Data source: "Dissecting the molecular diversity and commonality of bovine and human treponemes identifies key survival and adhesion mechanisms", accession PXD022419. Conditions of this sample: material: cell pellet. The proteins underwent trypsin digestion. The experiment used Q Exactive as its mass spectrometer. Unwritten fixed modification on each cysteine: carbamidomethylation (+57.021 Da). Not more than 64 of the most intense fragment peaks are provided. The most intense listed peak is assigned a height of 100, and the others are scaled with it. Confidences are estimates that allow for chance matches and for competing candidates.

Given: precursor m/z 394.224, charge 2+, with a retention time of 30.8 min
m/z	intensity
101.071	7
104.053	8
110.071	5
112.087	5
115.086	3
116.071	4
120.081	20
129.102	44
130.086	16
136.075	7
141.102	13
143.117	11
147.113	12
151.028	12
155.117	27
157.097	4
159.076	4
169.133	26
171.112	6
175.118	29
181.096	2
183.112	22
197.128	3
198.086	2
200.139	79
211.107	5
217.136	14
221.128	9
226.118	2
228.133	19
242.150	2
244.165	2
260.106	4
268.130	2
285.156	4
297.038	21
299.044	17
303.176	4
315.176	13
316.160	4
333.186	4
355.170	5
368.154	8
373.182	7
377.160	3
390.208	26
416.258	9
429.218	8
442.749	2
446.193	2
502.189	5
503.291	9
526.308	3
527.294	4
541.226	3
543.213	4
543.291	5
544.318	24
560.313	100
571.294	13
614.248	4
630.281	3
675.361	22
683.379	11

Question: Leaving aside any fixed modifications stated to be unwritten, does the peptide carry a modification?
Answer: Negative.

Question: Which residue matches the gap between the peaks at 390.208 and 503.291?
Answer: gap=113.083; residue=leucine or isoleucine (L/I); residue mass=113.084

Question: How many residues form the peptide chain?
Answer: 8 residues.

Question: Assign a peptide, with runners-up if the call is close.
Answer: NIGIGTGR
Est. probability: 99%
Lower-ranked matches: nothing close

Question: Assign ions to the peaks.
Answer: 112.087 imm(R-NH3), 175.118 y1, 200.139 a2, 211.107 b2-NH3, 228.133 b2, 268.130 b3-NH3, 285.156 b3, 315.176 y3-H2O, 316.160 y3-NH3, 333.186 y3, 373.182 y4-NH3, 390.208 y4, 503.291 y5, 543.291 y6-NH3, 560.313 y6

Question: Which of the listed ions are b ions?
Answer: b2 and b3.